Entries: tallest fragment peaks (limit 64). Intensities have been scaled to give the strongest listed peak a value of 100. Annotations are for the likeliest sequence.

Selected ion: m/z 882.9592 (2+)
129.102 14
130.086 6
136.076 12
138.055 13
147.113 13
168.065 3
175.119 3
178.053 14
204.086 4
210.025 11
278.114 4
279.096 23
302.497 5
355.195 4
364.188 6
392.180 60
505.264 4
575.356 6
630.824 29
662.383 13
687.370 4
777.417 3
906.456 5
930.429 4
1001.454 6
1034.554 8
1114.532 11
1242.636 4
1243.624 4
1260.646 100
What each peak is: 129.102: y1-H2O+, 130.086: y1-NH3+, 136.076: Imm-Y, 147.113: y1+, 279.096: b2+, 355.195: int PEK, 364.188: a3+, 392.180: b3+, 505.264: b4+, 575.356: y5+, 630.824: y11++, 662.383: y6+, 687.370: y12++, 777.417: y7+, 906.456: y8+, 1034.554: y9+, 1242.636: y11-H2O+, 1243.624: y11-NH3+, 1260.646: y11+
Candidates:
- YN(deam)ILPEKEDSPFALK | highly likely, 95%
Modified residues: deamidation on N2; Formula: C82H125N17O26; Theoretical neutral mass: 1763.8982 Da; Mass error: +3.2 ppm; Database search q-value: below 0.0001; Protein match: Pregnancy zone protein (PZP, P20742); Residues: 1336-1350; Precursor neutral mass: 1763.904 Da; Residues the ladder does not order: Y1-N2, P5-E6, P11-L14

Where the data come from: The sample analysed here came from Homo sapiens. Sample conditions: material: depleted plasma; treatment: adalimumab; clinical group: axial spondyloarthritis, responder. Proteins were proteolysed with trypsin. The instrument used was Q Exactive HF.